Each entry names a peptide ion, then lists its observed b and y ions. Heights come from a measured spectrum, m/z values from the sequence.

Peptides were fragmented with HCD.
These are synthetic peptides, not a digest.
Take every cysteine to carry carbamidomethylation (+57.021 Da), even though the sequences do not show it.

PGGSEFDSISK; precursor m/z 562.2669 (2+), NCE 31
1026.474 Th / 100 y10 | 977.421 Th / 3 b10 | 969.452 Th / 39 y9 | 912.431 Th / 11 y8 | 890.389 Th / 5 b9 | 825.399 Th / 11 y7 | 777.305 Th / 10 b8 | 696.356 Th / 23 y6 | 690.273 Th / 20 b7 | 575.246 Th / 7 b6
549.288 Th / 12 y5 | 434.261 Th / 27 y4 | 428.178 Th / 12 b5 | 347.229 Th / 6 y3 | 299.135 Th / 10 b4 | 234.145 Th / 49 y2 | 212.103 Th / 16 b3 | 155.081 Th / 33 b2 | 147.113 Th / 17 y1

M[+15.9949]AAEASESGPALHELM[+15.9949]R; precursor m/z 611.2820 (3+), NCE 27
842.902 Th / 18 y16 2+ | 807.383 Th / 77 y15 2+ | 771.865 Th / 71 y14 2+ | 707.343 Th / 94 y13 2+ | 701.340 Th / 21 y5 | 671.825 Th / 56 y12 2+ | 564.281 Th / 11 y4 | 563.787 Th / 8 y10 2+ | 490.197 Th / 8 b5 | 419.159 Th / 21 b4
290.117 Th / 46 b3 | 219.080 Th / 100 b2 | 175.119 Th / 11 y1

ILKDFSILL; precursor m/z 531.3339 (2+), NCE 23
948.576 Th / 7 y8 | 930.566 Th / 28 b8 | 835.492 Th / 28 y7 | 817.482 Th / 100 b7 | 707.397 Th / 1 y6 | 704.398 Th / 18 b6 | 617.366 Th / 4 b5 | 470.297 Th / 2 b4 | 465.787 Th / 24 b8 2+ | 445.302 Th / 1 y4
409.245 Th / 11 b7 2+ | 358.270 Th / 1 y3 | 355.270 Th / 1 b3 | 352.703 Th / 1 b6 2+ | 245.186 Th / 46 y2 | 227.175 Th / 13 b2 | 132.102 Th / 22 y1

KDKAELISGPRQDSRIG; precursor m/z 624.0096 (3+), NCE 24
871.463 Th / 100 y16 2+ | 813.950 Th / 57 y15 2+ | 749.902 Th / 65 y14 2+ | 719.886 Th / 98 b13 2+ | 714.384 Th / 33 y13 2+ | 649.862 Th / 21 y12 2+ | 593.320 Th / 17 y11 2+ | 536.778 Th / 8 y10 2+ | 493.262 Th / 4 y9 2+ | 443.261 Th / 7 b4
443.256 Th / 7 b8 2+ | 432.257 Th / 69 y4 | 372.224 Th / 16 b3 | 244.129 Th / 22 b2

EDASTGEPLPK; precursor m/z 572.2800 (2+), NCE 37
899.483 Th / 11 y9 | 828.446 Th / 24 y8 | 741.414 Th / 28 y7 | 640.366 Th / 31 y6 | 454.302 Th / 44 y4 | 357.250 Th / 7 y3 | 316.114 Th / 10 b3 | 245.077 Th / 37 b2 | 244.166 Th / 100 y2 | 147.113 Th / 53 y1

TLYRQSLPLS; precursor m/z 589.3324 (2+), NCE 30
1076.610 Th / 1 y9 | 1072.615 Th / 2 b9 | 963.526 Th / 54 y8 | 959.531 Th / 1 b8 | 862.478 Th / 100 b7 | 800.462 Th / 5 y7 | 749.394 Th / 17 b6 | 662.362 Th / 3 b5 | 536.811 Th / 2 b9 2+ | 534.303 Th / 6 b4
482.267 Th / 11 y8 2+ | 480.269 Th / 7 b8 2+ | 431.743 Th / 4 b7 2+ | 429.271 Th / 2 y4 | 378.202 Th / 1 b3 | 375.201 Th / 2 b6 2+ | 316.187 Th / 54 y3 | 219.134 Th / 6 y2 | 215.139 Th / 10 b2 | 106.050 Th / 1 y1

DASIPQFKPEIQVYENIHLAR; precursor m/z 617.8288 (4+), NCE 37
1581.838 Th / 14 y13 | 1484.786 Th / 2 y12 | 1355.743 Th / 8 y11 | 1242.659 Th / 22 y10 | 1226.642 Th / 5 b11 | 1114.600 Th / 45 y9 | 1041.560 Th / 2 y17 2+ | 1015.532 Th / 100 y8 | 984.515 Th / 3 b9 | 929.005 Th / 3 y15 2+
855.470 Th / 10 y14 2+ | 852.469 Th / 66 y7 | 791.423 Th / 19 y13 2+ | 765.399 Th / 2 b20 3+ | 727.388 Th / 14 b13 2+ | 723.426 Th / 59 y6 | 694.709 Th / 4 y17 3+ | 678.375 Th / 6 y11 2+ | 621.833 Th / 3 y10 2+ | 613.824 Th / 6 b11 2+
609.383 Th / 24 y5 | 570.649 Th / 2 y14 3+ | 557.804 Th / 8 y9 2+ | 527.951 Th / 1 y13 3+ | 508.270 Th / 20 y8 2+ | 496.299 Th / 80 y4 | 426.738 Th / 7 y7 2+ | 362.217 Th / 8 y6 2+ | 359.240 Th / 40 y3 | 305.195 Th / 4 y5 2+
274.103 Th / 98 b3 | 248.653 Th / 19 y4 2+ | 246.156 Th / 26 y2 | 187.071 Th / 94 b2 | 175.119 Th / 28 y1

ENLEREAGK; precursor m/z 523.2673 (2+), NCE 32
916.485 Th / 19 y8 | 899.422 Th / 58 b8 | 842.400 Th / 36 b7 | 802.442 Th / 79 y7 | 771.363 Th / 27 b6 | 689.358 Th / 75 y6 | 642.321 Th / 14 b5 | 560.315 Th / 40 y5 | 486.219 Th / 4 b4 | 458.746 Th / 53 y8 2+
404.214 Th / 11 y4 | 401.725 Th / 34 y7 2+ | 357.177 Th / 6 b3 | 345.182 Th / 5 y6 2+ | 280.661 Th / 4 y5 2+ | 275.171 Th / 47 y3 | 244.093 Th / 56 b2 | 204.134 Th / 75 y2 | 147.113 Th / 100 y1

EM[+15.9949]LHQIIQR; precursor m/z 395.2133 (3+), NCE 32
794.463 Th / 3 y6 | 768.371 Th / 1 b6 | 657.404 Th / 42 y5 | 655.287 Th / 2 b5 | 529.346 Th / 30 y4 | 527.795 Th / 2 y8 2+ | 454.277 Th / 8 y7 2+ | 441.231 Th / 1 b7 2+ | 416.262 Th / 100 y3 | 397.735 Th / 40 y6 2+
390.169 Th / 1 b3 | 303.178 Th / 79 y2 | 277.085 Th / 3 b2 | 265.176 Th / 1 y4 2+ | 208.634 Th / 3 y3 2+ | 175.119 Th / 37 y1

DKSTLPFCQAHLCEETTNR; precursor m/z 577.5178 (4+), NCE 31
1358.612 Th / 2 y11 | 1230.553 Th / 6 y10 | 1159.516 Th / 7 y9 | 1022.457 Th / 15 y8 | 909.373 Th / 21 y7 | 881.885 Th / 31 y14 2+ | 844.382 Th / 6 b14 2+ | 833.359 Th / 43 y13 2+ | 789.414 Th / 9 b7 | 779.861 Th / 4 b13 2+
759.825 Th / 91 y12 2+ | 749.342 Th / 11 y6 | 731.346 Th / 2 y18 3+ | 699.845 Th / 1 b12 2+ | 679.810 Th / 15 y11 2+ | 642.346 Th / 13 b6 | 625.954 Th / 1 y15 3+ | 620.300 Th / 16 y5 | 615.780 Th / 17 y10 2+ | 588.259 Th / 82 y14 3+
580.262 Th / 19 y9 2+ | 555.908 Th / 1 y13 3+ | 545.293 Th / 100 b5 | 511.732 Th / 2 y8 2+ | 506.886 Th / 4 y12 3+ | 491.257 Th / 41 y4 | 475.226 Th / 1 b8 2+ | 455.190 Th / 1 y7 2+ | 432.209 Th / 28 b4 | 390.210 Th / 22 y3
331.161 Th / 4 b3 | 321.676 Th / 19 b6 2+ | 289.162 Th / 6 y2 | 273.150 Th / 1 b5 2+ | 246.132 Th / 4 y4 2+ | 244.129 Th / 9 b2 | 175.119 Th / 9 y1

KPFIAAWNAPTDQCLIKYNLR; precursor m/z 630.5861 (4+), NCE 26
1322.688 Th / 1 y10 | 1207.662 Th / 1 y9 | 1079.603 Th / 1 y8 | 999.541 Th / 6 b9 | 946.478 Th / 1 y15 2+ | 928.504 Th / 8 b8 | 919.572 Th / 1 y7 | 853.438 Th / 6 y14 2+ | 814.461 Th / 9 b7 | 806.488 Th / 1 y6
796.417 Th / 14 y13 2+ | 782.409 Th / 1 b20 3+ | 760.898 Th / 100 y12 2+ | 712.372 Th / 14 y11 2+ | 693.404 Th / 2 y5 | 661.848 Th / 5 y10 2+ | 628.382 Th / 18 b6 | 604.334 Th / 4 y9 2+ | 599.324 Th / 1 b11 2+ | 569.294 Th / 1 y14 3+
565.309 Th / 2 y4 | 557.345 Th / 4 b5 | 540.305 Th / 1 y8 2+ | 531.280 Th / 5 y13 3+ | 507.601 Th / 41 y12 3+ | 500.274 Th / 12 b9 2+ | 464.756 Th / 13 b8 2+ | 407.734 Th / 5 b7 2+ | 403.748 Th / 1 y6 2+ | 403.225 Th / 1 y9 3+
402.246 Th / 1 y3 | 373.223 Th / 1 b3 | 347.206 Th / 1 y5 2+ | 314.694 Th / 1 b6 2+ | 288.203 Th / 1 y2 | 279.176 Th / 1 b5 2+ | 226.155 Th / 1 b2 | 175.119 Th / 1 y1

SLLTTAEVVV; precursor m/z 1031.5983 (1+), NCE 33
716.383 Th / 87 b7 | 587.340 Th / 67 b6 | 415.255 Th / 56 b4 | 314.207 Th / 77 b3 | 217.155 Th / 31 y2 | 201.123 Th / 100 b2

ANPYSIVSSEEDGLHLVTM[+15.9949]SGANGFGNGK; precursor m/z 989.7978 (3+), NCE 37
1368.658 Th / 18 y14 | 1255.574 Th / 19 y13 | 1156.505 Th / 18 y12 | 1112.003 Th / 19 y22 2+ | 1068.487 Th / 22 y21 2+ | 908.422 Th / 38 y10 | 821.390 Th / 24 y9 | 693.331 Th / 35 y7 | 579.289 Th / 41 y6 | 522.267 Th / 38 y5
375.199 Th / 70 y4 | 318.177 Th / 33 y3 | 283.140 Th / 17 b3 | 204.134 Th / 45 y2 | 186.087 Th / 100 b2 | 147.113 Th / 15 y1

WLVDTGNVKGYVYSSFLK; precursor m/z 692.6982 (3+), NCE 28
1191.641 Th / 6 y10 | 1063.546 Th / 17 y9 | 1006.524 Th / 4 y8 | 945.504 Th / 31 y17 2+ | 888.962 Th / 100 y16 2+ | 843.461 Th / 4 y7 | 839.428 Th / 32 y15 2+ | 781.914 Th / 24 y14 2+ | 744.393 Th / 9 y6 | 731.390 Th / 9 y13 2+
702.880 Th / 1 y12 2+ | 645.858 Th / 1 y11 2+ | 596.324 Th / 3 y10 2+ | 581.329 Th / 4 y5 | 494.297 Th / 1 y4 | 407.265 Th / 1 y3 | 399.239 Th / 3 b3 | 300.171 Th / 23 b2 | 260.197 Th / 4 y2 | 147.113 Th / 5 y1